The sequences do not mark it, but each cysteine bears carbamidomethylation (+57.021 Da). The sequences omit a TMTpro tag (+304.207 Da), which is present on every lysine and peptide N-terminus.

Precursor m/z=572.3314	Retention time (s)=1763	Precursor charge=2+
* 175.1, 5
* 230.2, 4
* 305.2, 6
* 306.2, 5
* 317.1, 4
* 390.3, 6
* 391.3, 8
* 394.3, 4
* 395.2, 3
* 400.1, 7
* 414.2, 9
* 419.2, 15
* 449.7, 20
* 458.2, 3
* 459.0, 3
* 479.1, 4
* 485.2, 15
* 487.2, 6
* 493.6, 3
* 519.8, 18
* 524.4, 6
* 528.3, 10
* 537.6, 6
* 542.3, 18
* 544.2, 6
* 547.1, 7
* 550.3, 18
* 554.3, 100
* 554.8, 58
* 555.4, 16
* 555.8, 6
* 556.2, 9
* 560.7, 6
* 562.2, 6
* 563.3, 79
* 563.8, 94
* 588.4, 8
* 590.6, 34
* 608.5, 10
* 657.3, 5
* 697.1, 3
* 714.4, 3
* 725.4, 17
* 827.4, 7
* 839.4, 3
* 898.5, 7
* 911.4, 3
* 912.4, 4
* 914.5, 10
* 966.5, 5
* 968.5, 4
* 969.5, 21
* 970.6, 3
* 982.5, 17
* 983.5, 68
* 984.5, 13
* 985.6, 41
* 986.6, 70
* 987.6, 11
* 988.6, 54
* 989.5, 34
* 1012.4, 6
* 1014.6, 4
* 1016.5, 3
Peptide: NHTGIAAR
Confidence: 99%
Modified residues: only the fixed ones; Theoretical neutral mass: 1142.6481 Da; Intensity explained: 23%; Backbone bonds with an ion: 7 of 7; Measured neutral mass: 1142.648 Da
Matched peaks: y1 at 175.1, y3 at 317.1, y5 at 487.2, y6 at 588.4, y7 at 725.4, b1 at 419.2, b3 at 657.3, b4 at 714.4, b5 at 827.4, b5^2 at 414.2, b6 at 898.5, b6^2 at 449.7, b7 at 969.5, b7^2 at 485.2, a1 at 391.3, a2 at 528.3, prec-H2O^2 at 563.3, b7 iso1 at 970.6

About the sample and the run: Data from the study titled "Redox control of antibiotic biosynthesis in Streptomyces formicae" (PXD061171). The sample was obtained from Streptomyces formicae. The sample: material: whole-cell biomass; medium: SFM agar; time: 5 days growth. The digestion used trypsin. Instrument: Orbitrap Eclipse (fragmentation by CID). MS2 resolution: low (0.5 m/z tolerance).